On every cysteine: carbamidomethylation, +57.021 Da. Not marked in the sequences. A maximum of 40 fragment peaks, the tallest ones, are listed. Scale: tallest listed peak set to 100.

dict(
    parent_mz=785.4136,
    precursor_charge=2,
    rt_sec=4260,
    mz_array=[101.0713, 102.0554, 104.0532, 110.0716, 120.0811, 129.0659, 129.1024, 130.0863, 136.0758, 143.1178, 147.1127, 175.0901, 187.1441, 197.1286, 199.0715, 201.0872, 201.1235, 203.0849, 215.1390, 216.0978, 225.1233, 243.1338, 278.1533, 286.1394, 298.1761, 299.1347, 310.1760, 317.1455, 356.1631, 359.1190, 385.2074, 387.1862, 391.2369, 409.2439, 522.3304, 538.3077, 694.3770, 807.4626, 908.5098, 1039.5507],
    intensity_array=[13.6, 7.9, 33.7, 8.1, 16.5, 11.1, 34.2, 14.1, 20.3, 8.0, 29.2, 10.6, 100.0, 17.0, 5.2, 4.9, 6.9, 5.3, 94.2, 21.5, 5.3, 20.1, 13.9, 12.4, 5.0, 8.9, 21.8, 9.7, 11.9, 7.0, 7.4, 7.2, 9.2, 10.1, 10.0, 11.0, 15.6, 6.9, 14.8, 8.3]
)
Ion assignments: {"147.11": "y1 +K", "310.18": "y2 +Y", "409.24": "y3 +V", "522.33": "y4 +I", "694.38": "y6 +GD", "807.46": "y7 +L", "908.51": "y8 +T", "1039.55": "y9 +M", "215.14": "b2 +TI", "129.10": "y1-H2O", "130.09": "y1-NH3", "391.24": "y3-H2O", "197.13": "b2-H2O", "298.18": "b3-H2O", "187.14": "a2", "216.10": "internal TN", "286.14": "internal LGD", "299.13": "internal TNT-H2O", "317.15": "internal TNT", "385.21": "internal GDIV", "387.19": "internal TLGD", "104.05": "immonium M", "136.08": "immonium Y"}
Interpretation: TITNTMTLGDIVYK
Confidence: confident, 99%
Mods: none
Theoretical neutral mass: 1568.8120 Da
Precursor error: +0.4 ppm
Matched intensity: 75%
Bonds covered: 9 of 13
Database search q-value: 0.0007
From protein: Fatty acid-binding protein, liver (Fabp1, P12710)
Organism: Mus musculus

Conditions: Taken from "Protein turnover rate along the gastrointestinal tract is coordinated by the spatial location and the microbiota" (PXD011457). Sample: Mus musculus. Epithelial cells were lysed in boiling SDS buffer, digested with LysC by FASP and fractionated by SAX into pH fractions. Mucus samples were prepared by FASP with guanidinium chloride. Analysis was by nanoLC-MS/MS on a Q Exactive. Conditions of this sample: fraction: SAX fraction pH 3. Precursors were fragmented using HCD.